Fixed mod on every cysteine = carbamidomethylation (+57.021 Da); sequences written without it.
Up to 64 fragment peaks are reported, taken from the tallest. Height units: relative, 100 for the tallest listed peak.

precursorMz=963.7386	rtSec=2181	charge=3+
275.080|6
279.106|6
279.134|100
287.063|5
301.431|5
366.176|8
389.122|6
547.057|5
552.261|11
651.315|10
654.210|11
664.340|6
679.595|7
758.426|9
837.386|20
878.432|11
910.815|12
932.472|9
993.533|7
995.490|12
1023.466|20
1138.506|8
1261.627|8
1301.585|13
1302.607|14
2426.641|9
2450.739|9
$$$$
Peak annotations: y2 (279.134); y11 (1301.585); b2 (275.080); b3 (389.122); int(PPGN) (366.176); int(PPGNW) (552.261)
Proposed sequence: CNNGQTFITCNYDPPGNWVGEWPY (tentative, 60%)

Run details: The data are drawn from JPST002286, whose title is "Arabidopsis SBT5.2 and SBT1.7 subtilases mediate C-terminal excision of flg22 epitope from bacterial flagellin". Sample details: organism: Arabidopsis thaliana; strain: Columbia; material: native 2D gel piece of submerged culture medium; genotype: wild type; medium: B5 liquid medium with 1% sucrose; extract: in-gel Lys-C/trypsin digest. Digestion enzyme: trypsin. MS2 spectra: HCD, acquired on Q Exactive.